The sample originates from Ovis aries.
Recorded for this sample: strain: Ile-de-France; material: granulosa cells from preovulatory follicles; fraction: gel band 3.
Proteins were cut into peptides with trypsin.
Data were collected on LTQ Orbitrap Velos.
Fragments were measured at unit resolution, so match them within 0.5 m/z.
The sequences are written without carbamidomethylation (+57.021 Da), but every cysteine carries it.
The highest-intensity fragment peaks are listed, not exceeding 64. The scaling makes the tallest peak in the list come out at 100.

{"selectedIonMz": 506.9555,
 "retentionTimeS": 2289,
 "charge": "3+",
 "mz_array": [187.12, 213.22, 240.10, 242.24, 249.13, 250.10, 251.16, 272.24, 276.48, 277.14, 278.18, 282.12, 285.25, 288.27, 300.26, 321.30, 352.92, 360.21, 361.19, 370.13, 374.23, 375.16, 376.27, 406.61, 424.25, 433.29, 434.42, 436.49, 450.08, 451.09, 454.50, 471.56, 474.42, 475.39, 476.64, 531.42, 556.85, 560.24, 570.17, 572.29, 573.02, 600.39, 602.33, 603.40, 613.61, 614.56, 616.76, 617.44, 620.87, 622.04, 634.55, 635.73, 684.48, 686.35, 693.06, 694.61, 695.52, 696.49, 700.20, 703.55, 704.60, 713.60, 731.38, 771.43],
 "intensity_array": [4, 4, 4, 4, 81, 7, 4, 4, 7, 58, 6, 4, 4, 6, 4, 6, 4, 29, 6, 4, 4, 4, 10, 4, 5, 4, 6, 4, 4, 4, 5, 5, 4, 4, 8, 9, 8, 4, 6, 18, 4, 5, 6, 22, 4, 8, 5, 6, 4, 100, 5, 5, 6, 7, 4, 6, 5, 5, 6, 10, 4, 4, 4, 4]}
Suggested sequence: LYVGKNQLVEVEK (prob. 0.98)
Formula: C69H115N17O21
Calculated monoisotopic mass: 1517.8453 Da
Precursor error: -0.4 ppm
Matched intensity: 50%
Backbone bonds with an ion: 5 of 12
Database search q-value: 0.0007
Fragment ions: y11^2+ at 622.04, a2 at 249.13, b2 at 277.14, y5 at 603.40, y10^2+ at 572.29, b3 at 376.27, y12^2+ at 703.55, b4 at 433.29